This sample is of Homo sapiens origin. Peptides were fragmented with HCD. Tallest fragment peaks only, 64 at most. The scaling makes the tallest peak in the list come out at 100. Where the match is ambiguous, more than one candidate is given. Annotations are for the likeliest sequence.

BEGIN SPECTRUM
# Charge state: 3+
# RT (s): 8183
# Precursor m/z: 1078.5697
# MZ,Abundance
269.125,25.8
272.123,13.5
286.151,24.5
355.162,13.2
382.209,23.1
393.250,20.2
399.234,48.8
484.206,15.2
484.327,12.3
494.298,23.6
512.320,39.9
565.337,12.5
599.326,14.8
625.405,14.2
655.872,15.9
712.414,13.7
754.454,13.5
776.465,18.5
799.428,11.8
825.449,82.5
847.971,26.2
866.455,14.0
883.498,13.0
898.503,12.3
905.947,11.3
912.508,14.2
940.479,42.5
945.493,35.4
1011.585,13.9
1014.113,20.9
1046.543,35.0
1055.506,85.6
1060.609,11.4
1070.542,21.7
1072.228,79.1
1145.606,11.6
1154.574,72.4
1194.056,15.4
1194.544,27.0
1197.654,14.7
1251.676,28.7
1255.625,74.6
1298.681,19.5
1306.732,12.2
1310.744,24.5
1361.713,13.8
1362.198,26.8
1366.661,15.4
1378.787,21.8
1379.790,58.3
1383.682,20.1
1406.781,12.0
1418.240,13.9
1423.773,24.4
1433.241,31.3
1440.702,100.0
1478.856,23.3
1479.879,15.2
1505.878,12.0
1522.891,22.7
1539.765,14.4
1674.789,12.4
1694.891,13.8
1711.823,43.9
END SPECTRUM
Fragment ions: 393.250 y3 | 494.298 y4 | 565.337 y5 | 825.449 y7 | 940.479 y8 | 1055.506 y9 | 1154.574 y10 | 1255.625 y11 | 1383.682 y12 | 1440.702 y13 | 1539.765 y14 | 1711.823 y16 | 905.947 y17^2 | 1418.240 y26^2 | 286.151 b2 | 399.234 b3 | 512.320 b4 | 625.405 b5 | 754.454 b6 | 883.498 b7 | 1197.654 b10 | 599.326 b10^2 | 1310.744 b11 | 655.872 b11^2 | 712.414 b12^2 | 1522.891 b13 | 847.971 b15^2 | 1366.661 y12-NH3 | 269.125 b2-NH3 | 382.209 b3-NH3 | 866.455 b7-NH3 | 1406.781 b12-NH3 | 1362.198 b25-NH3^2 | 484.327 a4 | 272.123 VGD internal
Sequence: (+43.01)-KNIILEEGKEILVGDVGQTVDDPYATFVK (0.99)
Mods: carbamylation on the N-terminus
Precursor error: +0.2 ppm
Intensity explained: 62%
Backbone bonds with an ion: 21 of 28
Protein match: Cofilin-1 (CFL1, P23528)
Location: 45-73
Measured neutral mass: 3232.687 Da